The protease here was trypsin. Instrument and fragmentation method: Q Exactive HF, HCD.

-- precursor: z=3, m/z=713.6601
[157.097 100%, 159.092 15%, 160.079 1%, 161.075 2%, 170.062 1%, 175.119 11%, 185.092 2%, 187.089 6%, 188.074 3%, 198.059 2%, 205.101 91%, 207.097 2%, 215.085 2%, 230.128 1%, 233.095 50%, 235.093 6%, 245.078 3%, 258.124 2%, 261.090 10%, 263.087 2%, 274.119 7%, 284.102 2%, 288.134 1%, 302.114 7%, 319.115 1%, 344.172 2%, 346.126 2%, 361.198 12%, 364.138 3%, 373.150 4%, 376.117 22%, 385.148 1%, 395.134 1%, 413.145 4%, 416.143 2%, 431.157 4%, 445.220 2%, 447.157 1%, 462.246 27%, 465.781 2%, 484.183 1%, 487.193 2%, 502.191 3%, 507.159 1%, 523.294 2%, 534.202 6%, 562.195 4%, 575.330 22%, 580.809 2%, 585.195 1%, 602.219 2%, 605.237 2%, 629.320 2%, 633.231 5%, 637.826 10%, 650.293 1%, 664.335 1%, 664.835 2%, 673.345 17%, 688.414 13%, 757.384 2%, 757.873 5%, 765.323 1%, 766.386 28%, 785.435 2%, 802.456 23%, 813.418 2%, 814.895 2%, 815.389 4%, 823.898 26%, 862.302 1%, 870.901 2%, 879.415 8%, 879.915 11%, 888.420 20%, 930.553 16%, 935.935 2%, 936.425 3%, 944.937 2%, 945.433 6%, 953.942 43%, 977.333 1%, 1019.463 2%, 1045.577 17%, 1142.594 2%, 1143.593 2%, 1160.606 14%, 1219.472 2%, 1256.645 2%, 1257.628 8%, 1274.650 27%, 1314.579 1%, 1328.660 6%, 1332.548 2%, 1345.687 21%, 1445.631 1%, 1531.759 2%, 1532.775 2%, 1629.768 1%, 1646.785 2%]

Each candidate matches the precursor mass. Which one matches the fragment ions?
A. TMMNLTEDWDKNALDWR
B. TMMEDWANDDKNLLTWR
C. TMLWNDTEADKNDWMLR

Option B. Counting the matched b and y ions gives 7 for A, 25 for B and 4 for C.

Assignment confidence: 99%
Peak labels: a2 at 205.101, b2 at 233.095, y15^2 at 953.942, y12^2 at 766.386, y3 at 462.246, y10 at 1274.650, y13^2 at 823.898, y6 at 802.456, internal MED at 376.117, y4 at 575.330, y11 at 1345.687, y14^2 at 888.420, y11^2 at 673.345, y8 at 1045.577, y7 at 930.553, imm W at 159.092, y9 at 1160.606, y5 at 688.414, y2 at 361.198, y1 at 175.119, y14-NH3^2 at 879.915, y10^2 at 637.826, internal ME at 261.090, y10-NH3 at 1257.628, y14-H2O^2 at 879.415, internal DW-CO at 274.119, internal DW at 302.114, y11-NH3 at 1328.660, internal MM-CO at 235.093, y15-NH3^2 at 945.433, y12-NH3^2 at 757.873, y13-NH3^2 at 815.389, internal DWA at 373.150, internal EDW at 431.157, internal EDW-H2O at 413.145, internal MEDW at 562.195, internal EDWA at 502.191, b3 at 364.138, internal ED at 245.078, internal MM at 263.087, y12 isotope at 1532.775, y10-NH3^2 at 629.320, y7^2 at 465.781, internal WA at 258.124, y9^2 at 580.809, y8^2 at 523.294, y13 at 1646.785, y12 at 1531.759, y3-NH3 at 445.220, internal ANDD at 416.143, y16^2 at 1019.463, y11-NH3^2 at 664.835, y12-H2O^2 at 757.384, internal DWAN at 487.193, y2-NH3 at 344.172, y6-NH3 at 785.435, b2-H2O at 215.085, y9-H2O isotope at 1143.593, y15-H2O^2 at 944.937, y10-H2O at 1256.645, y9-H2O at 1142.594, b3-H2O at 346.126, y13-H2O^2 at 814.895, y13-NH3 at 1629.768, internal MMED at 507.159, internal TW at 288.134, internal WA-CO at 230.128, y11-H2O^2 at 664.335